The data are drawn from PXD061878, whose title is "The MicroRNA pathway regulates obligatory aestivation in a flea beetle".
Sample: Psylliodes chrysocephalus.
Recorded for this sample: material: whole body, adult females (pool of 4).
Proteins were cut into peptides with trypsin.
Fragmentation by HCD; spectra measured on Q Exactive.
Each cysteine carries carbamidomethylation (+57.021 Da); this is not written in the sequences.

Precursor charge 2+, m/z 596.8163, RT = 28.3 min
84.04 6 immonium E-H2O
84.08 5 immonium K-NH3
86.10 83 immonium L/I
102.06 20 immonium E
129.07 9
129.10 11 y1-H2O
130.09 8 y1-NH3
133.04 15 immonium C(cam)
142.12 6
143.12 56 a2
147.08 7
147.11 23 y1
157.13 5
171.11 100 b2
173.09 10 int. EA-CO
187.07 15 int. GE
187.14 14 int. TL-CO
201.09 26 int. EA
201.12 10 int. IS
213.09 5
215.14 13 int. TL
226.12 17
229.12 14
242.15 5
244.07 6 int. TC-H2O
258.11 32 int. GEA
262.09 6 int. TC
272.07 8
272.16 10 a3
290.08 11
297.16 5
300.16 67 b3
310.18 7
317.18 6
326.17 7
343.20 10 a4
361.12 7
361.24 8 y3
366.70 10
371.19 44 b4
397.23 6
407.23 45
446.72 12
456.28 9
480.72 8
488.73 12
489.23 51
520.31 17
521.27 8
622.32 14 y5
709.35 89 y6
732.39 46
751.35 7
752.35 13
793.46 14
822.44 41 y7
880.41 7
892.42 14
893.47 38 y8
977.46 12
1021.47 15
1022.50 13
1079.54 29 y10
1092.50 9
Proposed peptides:
1) LGEAISTCTLK | 0.99
Modified residues: only the fixed ones
Molecular formula: C50H89N13O18S
Precursor error: +0.9 ppm
Matched intensity: 64%
Backbone bonds with an ion: 8 of 10
Observed mass: 1191.618 Da